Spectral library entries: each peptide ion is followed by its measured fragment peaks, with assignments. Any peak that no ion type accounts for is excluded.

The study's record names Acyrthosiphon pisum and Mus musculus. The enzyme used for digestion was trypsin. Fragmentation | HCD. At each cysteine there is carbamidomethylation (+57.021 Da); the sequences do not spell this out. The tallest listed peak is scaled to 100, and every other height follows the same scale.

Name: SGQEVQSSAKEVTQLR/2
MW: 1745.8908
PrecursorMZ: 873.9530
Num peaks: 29
145.061 7 b2
175.119 28 y1
258.109 11 int. QE
273.120 30 b3
315.130 7 int. GQE
374.168 8 a4
385.136 8 b4-NH3
402.162 39 b4
416.263 7 y3
473.237 9 a5
483.221 11 b5-H2O
501.231 12 b5
517.308 12 y4
614.837 8 y11-H2O(2+)
615.329 10 y11-NH3(2+)
616.376 16 y5
673.376 12 y12(2+)
737.898 8 y13(2+)
745.420 27 y6
830.440 7 y15(2+)
864.945 8 p-H2O(2+)
944.554 26 y8
1031.585 46 y9
1118.617 88 y10
1228.664 13 y11-H2O
1229.652 21 y11-NH3
1246.676 100 y11
1345.740 38 y12
1474.783 10 y13
Confidence in the match: 99%